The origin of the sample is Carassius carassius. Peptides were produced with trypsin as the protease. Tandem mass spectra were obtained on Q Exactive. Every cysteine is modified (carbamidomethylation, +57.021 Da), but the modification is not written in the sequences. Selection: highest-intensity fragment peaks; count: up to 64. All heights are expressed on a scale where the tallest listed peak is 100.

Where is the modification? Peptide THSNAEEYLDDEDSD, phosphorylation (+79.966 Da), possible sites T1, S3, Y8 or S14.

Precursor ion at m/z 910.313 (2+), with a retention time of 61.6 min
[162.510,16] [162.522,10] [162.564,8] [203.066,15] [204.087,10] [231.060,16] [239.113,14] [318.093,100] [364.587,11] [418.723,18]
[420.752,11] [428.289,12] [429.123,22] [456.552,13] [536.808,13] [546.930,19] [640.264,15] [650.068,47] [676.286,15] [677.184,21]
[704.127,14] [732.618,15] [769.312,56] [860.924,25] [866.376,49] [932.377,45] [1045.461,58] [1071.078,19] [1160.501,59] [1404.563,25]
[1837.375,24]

The site is S14, and the peptide is written THSNAEEYLDDEDS(ph)D. Evidence: b8 at 932.377, b9 at 1045.461 and b10 at 1160.501. Fits S14. Does not fit Y8. Judged by b7 at 769.312, b9 at 1045.461 and b10 at 1160.501, the fit is to S14 and not to S3. b7 at 769.312, b9 at 1045.461 and b10 at 1160.501 will fit S14 but will not fit T1.

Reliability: 99%
Fragment assignments: y2-98 = 203.066, int. DD = 231.060, b2 = 239.113, y3-98 = 318.093, b6 = 640.264, y6-98 = 677.184, b7 = 769.312, b8 = 932.377, b9 = 1045.461, b10 = 1160.501, b12 = 1404.563